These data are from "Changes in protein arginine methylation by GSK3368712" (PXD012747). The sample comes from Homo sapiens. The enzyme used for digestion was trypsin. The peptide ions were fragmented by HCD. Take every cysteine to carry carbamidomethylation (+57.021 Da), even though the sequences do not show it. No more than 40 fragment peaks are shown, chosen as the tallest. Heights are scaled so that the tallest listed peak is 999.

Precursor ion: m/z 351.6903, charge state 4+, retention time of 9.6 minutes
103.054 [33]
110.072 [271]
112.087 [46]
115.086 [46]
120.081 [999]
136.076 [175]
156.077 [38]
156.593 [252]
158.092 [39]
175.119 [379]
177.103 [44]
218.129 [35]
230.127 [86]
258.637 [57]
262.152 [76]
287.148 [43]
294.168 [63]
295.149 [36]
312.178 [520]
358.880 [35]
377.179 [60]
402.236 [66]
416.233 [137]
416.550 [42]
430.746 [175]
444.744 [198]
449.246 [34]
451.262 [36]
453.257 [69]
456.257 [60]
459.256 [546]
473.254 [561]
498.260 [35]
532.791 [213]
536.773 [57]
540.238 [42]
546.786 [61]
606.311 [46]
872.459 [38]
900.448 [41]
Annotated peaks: 175.119 [y1+ +R]; 312.178 [y2+ +H]; 156.593 [y2++]; 230.127 [y3++ +F]; 258.637 [y4++ +G]; 287.148 [y5++ +G]; 536.773 [y11++]; 416.233 [b8++]; 444.744 [b9++ +G]; 473.254 [b10++ +G]; 546.786 [b11++ +F]; 158.092 [y1-NH3+]; 294.168 [y2-H2O+]; 295.149 [y2-NH3+]; 498.260 [y4-H2O+]; 606.311 [b12-H2O++]; 110.072 [imm(H)]; 112.087 [imm(R-NH3)]; 120.081 [imm(F)]
Candidate: FR(me2)SR(me2)GGGGGGFHR (probable)
Elemental formula: C61H94N24O15; Monoisotopic mass: 1402.7330 Da; Precursor error: -0.7 ppm; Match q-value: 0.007; Protein: Splicing factor, proline- and glutamine-rich (SFPQ, P23246); Location: 6-18; Precursor neutral mass: 1402.732 Da